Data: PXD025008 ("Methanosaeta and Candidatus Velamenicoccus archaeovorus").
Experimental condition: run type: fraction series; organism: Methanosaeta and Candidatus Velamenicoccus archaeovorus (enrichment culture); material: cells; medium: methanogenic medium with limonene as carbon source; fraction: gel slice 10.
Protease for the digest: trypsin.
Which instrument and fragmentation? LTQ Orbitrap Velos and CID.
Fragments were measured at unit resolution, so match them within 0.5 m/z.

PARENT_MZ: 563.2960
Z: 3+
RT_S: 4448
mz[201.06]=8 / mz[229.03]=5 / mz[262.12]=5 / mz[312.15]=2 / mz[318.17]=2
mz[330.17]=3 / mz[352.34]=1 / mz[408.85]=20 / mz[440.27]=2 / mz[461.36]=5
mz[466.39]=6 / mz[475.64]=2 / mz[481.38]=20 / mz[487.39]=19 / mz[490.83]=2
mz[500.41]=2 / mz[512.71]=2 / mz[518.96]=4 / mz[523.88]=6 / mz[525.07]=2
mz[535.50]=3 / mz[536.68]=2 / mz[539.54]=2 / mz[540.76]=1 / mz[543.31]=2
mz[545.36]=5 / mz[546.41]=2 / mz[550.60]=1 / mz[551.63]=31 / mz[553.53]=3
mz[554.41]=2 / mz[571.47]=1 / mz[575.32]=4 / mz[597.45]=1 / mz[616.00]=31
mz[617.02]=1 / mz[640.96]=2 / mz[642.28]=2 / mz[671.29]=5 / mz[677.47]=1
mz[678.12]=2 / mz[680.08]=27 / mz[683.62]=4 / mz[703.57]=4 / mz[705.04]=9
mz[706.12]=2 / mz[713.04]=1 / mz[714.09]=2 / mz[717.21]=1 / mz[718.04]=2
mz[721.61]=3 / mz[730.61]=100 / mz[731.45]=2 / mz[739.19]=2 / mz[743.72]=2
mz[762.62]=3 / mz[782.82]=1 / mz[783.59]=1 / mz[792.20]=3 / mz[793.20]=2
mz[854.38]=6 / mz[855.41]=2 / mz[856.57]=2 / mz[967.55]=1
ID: DLTQLADDIKAIEDK
Confidence in the match: 0.99
Elemental formula: C72H122N18O28; Calculated monoisotopic mass: 1686.8676 Da; Precursor error: -0.8 ppm; Explained intensity: 68%; Backbone bonds with an ion: 8 of 14; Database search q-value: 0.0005
Peak assignments:
262.12,y2
575.32,y5
408.85,y7^2+
466.39,y8^2+
523.88,y9^2+
616.00,y11^2+
680.08,y12^2+
730.61,y13^2+
487.39,y13^3+
229.03,b2
330.17,b3
642.28,b6
714.09,b13^2+
481.38,y13-H2O^3+
440.27,b4-H2O
854.38,b8-H2O
705.04,b13-H2O^2+
201.06,a2